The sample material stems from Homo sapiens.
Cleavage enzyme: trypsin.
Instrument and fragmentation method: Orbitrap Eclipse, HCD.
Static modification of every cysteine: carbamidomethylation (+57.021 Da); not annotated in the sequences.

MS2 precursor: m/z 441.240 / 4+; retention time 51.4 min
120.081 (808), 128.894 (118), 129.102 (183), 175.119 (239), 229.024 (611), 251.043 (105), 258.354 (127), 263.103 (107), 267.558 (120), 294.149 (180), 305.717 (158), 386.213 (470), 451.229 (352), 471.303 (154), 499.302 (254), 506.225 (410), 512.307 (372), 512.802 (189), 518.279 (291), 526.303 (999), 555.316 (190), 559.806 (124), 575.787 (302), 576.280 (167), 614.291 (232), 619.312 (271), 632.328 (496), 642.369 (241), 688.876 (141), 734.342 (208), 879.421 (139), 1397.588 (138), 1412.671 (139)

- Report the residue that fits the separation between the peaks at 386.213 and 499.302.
  The peaks are 113.089 apart, matching leucine or isoleucine (L/I) with residue mass 113.084.

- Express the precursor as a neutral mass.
  Using (m/z − 1.00728) × 4, the mass is 1760.931 Da.

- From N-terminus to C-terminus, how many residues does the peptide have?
  Peptide length = 15 residues.

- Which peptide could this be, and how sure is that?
  RASALIDRPAPYFER
Estimated probability: 99%
Other possibilities: -

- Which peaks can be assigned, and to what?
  {"175.12": "y(1) +R", "451.23": "y(3) +FE", "614.29": "y(4) +Y", "879.42": "y(7) +PAP", "518.28": "y(8)^2+ +R", "575.79": "y(9)^2+ +D", "632.33": "y(10)^2+ +I", "688.88": "y(11)^2+ +L", "386.21": "b(4)", "499.30": "b(5) +L", "526.30": "b(10)^2+", "471.30": "a(5)", "576.28": "internal PAPYF", "120.08": "imm. F"}